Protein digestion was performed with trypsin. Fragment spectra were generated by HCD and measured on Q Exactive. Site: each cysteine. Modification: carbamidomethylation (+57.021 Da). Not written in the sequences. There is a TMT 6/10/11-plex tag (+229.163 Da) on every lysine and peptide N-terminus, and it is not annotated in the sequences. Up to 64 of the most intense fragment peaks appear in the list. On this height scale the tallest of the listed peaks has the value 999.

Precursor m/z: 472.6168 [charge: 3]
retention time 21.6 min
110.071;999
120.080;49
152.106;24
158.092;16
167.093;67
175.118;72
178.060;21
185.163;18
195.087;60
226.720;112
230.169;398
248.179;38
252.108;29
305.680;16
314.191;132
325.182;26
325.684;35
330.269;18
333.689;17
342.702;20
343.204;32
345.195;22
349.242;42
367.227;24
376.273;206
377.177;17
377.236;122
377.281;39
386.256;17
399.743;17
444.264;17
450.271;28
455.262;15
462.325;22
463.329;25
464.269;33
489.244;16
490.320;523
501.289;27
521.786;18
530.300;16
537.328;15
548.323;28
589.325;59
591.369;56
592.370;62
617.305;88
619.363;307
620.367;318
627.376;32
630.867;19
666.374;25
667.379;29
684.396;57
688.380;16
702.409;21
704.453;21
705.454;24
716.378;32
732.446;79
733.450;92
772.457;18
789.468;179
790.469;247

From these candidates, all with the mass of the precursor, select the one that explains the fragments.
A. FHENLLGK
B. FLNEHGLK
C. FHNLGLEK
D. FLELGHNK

Candidate D. Matched fragment ions of the b and y series: 2 for A, 3 for B, 2 for C and 10 for D.

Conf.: high
Interpreted peaks:
376.273 y1
627.376 y3
314.191 y3^2
684.396 y4
342.702 y4^2
377.236 b1
490.320 b2
619.363 b3
732.446 b4
789.468 b5
305.680 y3-17^2
349.242 a1
462.325 a2
591.369 a3
704.453 a4
167.093 GH-28 internal
195.087 GH internal
252.108 HN internal
110.071 imm. H
120.080 imm. F
230.169 cleaved tag
377.281 y1 13C